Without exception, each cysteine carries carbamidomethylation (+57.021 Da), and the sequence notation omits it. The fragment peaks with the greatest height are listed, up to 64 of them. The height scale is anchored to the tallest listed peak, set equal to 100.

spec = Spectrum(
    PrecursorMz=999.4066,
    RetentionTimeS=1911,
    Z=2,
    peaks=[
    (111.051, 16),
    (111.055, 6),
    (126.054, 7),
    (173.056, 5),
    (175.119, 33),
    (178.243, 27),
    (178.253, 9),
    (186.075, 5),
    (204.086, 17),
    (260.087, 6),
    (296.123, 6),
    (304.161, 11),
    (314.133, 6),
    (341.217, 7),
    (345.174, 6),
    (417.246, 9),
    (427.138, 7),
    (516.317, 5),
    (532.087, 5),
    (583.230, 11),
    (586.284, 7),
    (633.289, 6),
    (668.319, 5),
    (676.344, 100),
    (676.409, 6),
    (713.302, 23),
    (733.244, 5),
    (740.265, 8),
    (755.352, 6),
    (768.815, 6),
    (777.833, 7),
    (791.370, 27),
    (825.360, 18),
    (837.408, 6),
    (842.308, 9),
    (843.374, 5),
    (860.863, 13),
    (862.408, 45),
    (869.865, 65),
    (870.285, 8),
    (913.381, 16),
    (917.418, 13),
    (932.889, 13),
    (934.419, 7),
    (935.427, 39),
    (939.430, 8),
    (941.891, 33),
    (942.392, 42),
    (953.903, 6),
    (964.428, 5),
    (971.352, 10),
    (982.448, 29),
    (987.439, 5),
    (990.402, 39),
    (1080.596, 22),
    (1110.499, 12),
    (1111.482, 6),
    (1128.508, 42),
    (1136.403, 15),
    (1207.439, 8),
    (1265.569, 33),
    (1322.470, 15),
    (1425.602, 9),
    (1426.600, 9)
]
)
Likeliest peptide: DGSPSECHEHADCVLER, 99%
Modified residues: only the fixed ones
Elemental formula: C78H120N26O32S2
Calculated mass: 1996.8003 Da
Precursor mass error: -0.8 ppm
Explained intensity: 70%
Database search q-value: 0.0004
Protein: Cartilage oligomeric matrix protein (COMP, P49747)
Organism: Homo sapiens
Residues whose order the peaks leave open: P4-E6, E9-H10
Assignments:
mz,ion
676.344,y5
869.865,y14^2
862.408,y7
1128.508,y9
942.392,y16^2 13C
990.402,precursor-H2O^2
941.891,y16^2
175.119,y1
1265.569,y10
982.448,y8-NH3
791.370,y6
713.302,y11^2
913.381,y15^2
1322.470,b12
1136.403,b10
860.863,y14-H2O^2
932.889,y16-H2O^2
1110.499,y9-H2O
304.161,y2
1426.600,y11 13C
1425.602,y11
417.246,y3
1207.439,b11
740.265,PSECHE internal
427.138,ECH internal
296.123,PSE-H2O internal
633.289,y10^2
1111.482,y9-NH3
260.087,b3
314.133,PSE internal
768.815,y12-H2O^2
733.244,b7
173.056,b2
516.317,y4

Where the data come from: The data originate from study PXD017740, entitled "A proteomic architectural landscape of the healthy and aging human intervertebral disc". The sample comes from Homo sapiens. Spatial proteomics of human lumbar intervertebral discs from a young and an aged cadaver, sampling 11 locations (outer and inner annulus fibrosus, nucleus pulposus and transition zone) across three disc levels to build a reference proteome and describe age-related changes. Conditions of this sample: material: intervertebral disc; extract: 4M guanidine hydrochloride extract, tryptic peptides; fraction: high pH reversed-phase fraction 2. Protease used: trypsin. Instrument used: Orbitrap Fusion Lumos. Fragmentation used: HCD.